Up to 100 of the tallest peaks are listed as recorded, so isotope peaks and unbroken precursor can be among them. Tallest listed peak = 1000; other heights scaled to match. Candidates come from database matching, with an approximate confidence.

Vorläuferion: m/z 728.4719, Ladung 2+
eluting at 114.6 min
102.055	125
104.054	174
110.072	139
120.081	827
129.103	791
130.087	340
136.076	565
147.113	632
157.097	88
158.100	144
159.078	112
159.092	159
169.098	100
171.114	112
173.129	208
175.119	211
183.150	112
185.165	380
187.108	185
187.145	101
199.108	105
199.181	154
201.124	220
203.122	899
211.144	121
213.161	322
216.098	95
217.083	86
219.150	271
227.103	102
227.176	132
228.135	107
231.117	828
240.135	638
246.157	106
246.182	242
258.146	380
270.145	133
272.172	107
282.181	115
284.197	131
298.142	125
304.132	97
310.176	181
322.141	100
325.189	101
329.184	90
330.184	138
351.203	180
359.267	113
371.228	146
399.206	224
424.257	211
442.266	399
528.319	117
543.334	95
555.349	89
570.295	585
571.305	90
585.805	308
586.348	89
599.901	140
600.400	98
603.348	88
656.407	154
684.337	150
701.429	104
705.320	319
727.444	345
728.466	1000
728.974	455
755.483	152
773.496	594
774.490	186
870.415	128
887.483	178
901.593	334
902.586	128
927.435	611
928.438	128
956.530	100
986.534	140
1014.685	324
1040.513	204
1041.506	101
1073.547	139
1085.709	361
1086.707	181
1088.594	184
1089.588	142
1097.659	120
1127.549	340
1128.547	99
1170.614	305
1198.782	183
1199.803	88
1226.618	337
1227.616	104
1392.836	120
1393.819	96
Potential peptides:
  GTVLAIKPFGILVK, probability 99%
Calculated mass: 1454.9225 Da | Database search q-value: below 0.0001 | Organism: Mus musculus | Observed mass: 1454.929 Da | Order not fixed by the main ion series: G1-T2, P8-I11
Fragment assignments: immonium F (120.081), y1-H2O (129.103), y1-NH3 (130.087), y1 (147.113), b2 (159.078), b3-H2O (240.135), y2 (246.182), b3 (258.146), VLA internal (284.197), y3 (359.267), b4 (371.228), b5-H2O (424.257), b5 (442.266), PFGIL internal (528.319), b6 (555.349), y11++ (599.901), y11++ M+1 (600.400), parent++ (728.466), parent++ M+1 (728.974), y7 (773.496), y8 (901.593), y9 (1014.685), y10 (1085.709), y10 M+1 (1086.707), b11 (1097.659), y11 (1198.782)

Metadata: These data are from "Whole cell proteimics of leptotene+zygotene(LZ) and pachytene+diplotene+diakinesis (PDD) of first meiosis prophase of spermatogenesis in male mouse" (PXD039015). Sample: Mus musculus. Proteins were subjected to digestion with trypsin. How were the spectra acquired? On Q Exactive Plus, using HCD.